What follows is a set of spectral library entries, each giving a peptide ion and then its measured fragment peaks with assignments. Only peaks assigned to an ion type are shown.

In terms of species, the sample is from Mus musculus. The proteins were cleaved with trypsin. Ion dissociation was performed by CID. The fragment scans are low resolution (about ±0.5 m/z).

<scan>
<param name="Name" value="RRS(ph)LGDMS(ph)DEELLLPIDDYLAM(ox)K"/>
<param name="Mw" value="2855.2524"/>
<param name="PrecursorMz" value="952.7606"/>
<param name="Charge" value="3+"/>
<productMz>719.01 726.69 775.55 783.13 832.15 839.74 887.81 888.68 904.24 920.59 997.44 1081.58 1082.57 1194.62 1195.62 1307.74 1776.90</productMz>
<int>14 6 28 22 89 38 7 100 11 49 3 97 55 19 13 4 4</int>
<ion>"b11 2+" "b12-H3PO4 2+" "y13 2+ or b12 2+" "b13-H3PO4 2+" "b13 2+" "y14 2+ or b14-H3PO4 2+" "b15-H3PO4 2+" "b14 2+" "b22 3+" "parent-H3PO4 3+" "y17-H3PO4 2+" "y9" "y9 isotope" "y10" "y10 isotope" "y11" "y15-NH3"</ion>
</scan>
Conf.: 98%